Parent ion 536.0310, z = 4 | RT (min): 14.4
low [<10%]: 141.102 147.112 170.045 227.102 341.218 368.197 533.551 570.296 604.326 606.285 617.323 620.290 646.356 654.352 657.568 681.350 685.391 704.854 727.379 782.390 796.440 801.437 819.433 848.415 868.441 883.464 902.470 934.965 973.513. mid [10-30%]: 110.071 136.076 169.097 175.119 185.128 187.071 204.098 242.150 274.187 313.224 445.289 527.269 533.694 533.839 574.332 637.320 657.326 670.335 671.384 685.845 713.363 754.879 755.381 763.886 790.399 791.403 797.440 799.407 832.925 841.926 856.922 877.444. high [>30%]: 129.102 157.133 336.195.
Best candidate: ALGVPMREPKKAEETQTANA - 0.90
Theoretical neutral mass: 2140.0947 Da; Precursor error: +0.1 ppm; Matched intensity: 20%; Bond coverage: 6 of 19; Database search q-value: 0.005; Source protein: Large ribosomal subunit protein uL5 (rplE, B2UQM3); Protein's organism: Akkermansia muciniphila; Neutral mass: 2140.095 Da; Order taken from the database: A1-L2, P5-T15, T17-A18, N19-A20
Assigned peaks: 157.133 -> a2+; 242.150 -> b3+; 185.128 -> b2+; 313.224 -> a4+; 187.071 -> y2-NH3+; 204.098 -> y2+; 883.464 -> b16++; 341.218 -> b4+; 819.433 -> b15++

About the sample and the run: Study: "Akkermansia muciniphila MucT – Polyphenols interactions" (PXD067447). Organism: Akkermansia muciniphila ATCC BAA-835. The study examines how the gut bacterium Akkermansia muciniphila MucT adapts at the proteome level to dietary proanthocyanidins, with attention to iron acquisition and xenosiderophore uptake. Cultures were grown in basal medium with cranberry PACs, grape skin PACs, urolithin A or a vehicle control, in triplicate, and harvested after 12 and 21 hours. Recorded for this sample: strain: MucT (ATCC BAA-835); material: cells; medium: basal medium; treatment: vehicle control; time: 21 h. Protease used: trypsin. Recorded with HCD fragmentation (instrument: Orbitrap Exploris 480).